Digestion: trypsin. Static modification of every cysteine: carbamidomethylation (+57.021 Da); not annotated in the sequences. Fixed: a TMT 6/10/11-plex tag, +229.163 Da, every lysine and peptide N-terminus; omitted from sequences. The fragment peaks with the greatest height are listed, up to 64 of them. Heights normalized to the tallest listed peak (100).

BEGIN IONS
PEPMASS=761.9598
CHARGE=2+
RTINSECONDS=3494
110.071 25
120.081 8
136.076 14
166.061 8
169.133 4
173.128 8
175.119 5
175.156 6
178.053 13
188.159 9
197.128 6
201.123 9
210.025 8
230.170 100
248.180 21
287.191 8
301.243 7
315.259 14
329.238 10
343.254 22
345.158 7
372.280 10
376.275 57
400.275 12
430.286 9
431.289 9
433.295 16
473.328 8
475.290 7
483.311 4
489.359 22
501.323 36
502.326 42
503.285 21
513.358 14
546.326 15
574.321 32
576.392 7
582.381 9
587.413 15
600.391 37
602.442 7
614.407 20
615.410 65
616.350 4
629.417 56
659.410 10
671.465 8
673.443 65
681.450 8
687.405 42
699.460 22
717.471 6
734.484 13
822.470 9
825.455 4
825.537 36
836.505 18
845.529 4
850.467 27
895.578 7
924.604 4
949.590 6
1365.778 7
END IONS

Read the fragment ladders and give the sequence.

The precursor, m/z 761.9598 with charge state 2+, has neutral mass 1521.905 Da.

y-ion series, C-terminus onward, starting at 19.018 (water plus a proton):
y1 376.275: +357.257 = K(+229.16)
y2 489.359: +113.084 = L/I
y3 576.392: +87.033 = S
y4 673.443: +97.051 = P
y5 836.505: +163.062 = Y
y6 949.590: +113.085 = L/I
Last y ion to whole peptide (MH+): 573.32 = a gap of unknown composition

b ions in order from the N-terminus, measured from a proton (1.007):
b1 343.254: +342.247 = L/I with the terminal +229.16
b2 503.285: +160.031 = C(+57.02)
b3 574.321: +71.036 = A
b4 687.405: +113.084 = L/I
b5 850.467: +163.062 = Y

The sequence assigned to this spectrum is LCALYPSLK, and its computed mass is 1521.899 Da. The mass differences alone cannot distinguish L from I.

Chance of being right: 99%
Peak assignments: y1 376.28, y2 489.36, y3 576.39, y4 673.44, y5 836.51, y6 949.59, b1 343.25, b2 503.29, b3 574.32, b4 687.41, b5 850.47, a1 315.26, a2 475.29, a3 546.33, a4 659.41, a5 822.47, internal CAL 345.16, Y immonium 136.08, tag ion 230.17